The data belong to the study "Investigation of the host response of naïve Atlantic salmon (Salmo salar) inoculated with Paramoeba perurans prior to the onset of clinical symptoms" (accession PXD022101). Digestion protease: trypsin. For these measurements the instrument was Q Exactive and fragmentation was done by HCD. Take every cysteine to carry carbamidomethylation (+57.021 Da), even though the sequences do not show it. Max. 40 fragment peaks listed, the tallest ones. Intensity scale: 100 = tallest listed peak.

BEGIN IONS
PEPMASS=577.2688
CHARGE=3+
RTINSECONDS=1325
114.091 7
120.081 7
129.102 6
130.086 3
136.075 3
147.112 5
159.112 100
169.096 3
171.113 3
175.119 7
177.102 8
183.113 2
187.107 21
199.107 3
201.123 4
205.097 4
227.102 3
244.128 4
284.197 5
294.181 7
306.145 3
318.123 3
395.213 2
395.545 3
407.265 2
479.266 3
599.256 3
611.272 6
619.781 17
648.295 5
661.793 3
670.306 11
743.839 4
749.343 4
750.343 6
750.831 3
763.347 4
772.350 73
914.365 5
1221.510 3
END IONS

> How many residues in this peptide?
It contains 15 residues.

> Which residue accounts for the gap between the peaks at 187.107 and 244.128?
The gap is 57.021, which matches glycine (G), residue mass 57.021.

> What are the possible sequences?
SVGFTPARGEEYTCR
Estimated confidence: 0.99

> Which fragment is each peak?
120.081 imm F
136.075 imm Y
159.112 a2+
169.096 b2-H2O+
171.113 TP-CO internal
175.119 y1+
177.102 GF-CO internal
187.107 b2+
199.107 TP internal
205.097 GF internal
244.128 b3+
306.145 GFT internal
318.123 y2-NH3+
599.256 y4+
611.272 y10-NH3++
619.781 y10++
661.793 y11-NH3++
670.306 y11++
743.839 y12++
763.347 y13-H2O++
772.350 y13++
914.365 y7+

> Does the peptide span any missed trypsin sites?
The count is 1, after R8.

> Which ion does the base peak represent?
The annotation at m/z 159.112 is a2+, which stands for the first 2 residues (SV), charge 1+, minus CO.

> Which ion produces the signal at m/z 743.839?
The ion y12++ gives the peak at m/z 743.839; it corresponds to the last 12 residues (FTPARGEEYTCR), charge 2+.

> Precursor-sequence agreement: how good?
Theoretical m/z = 577.2703, thus error = -2.5 ppm.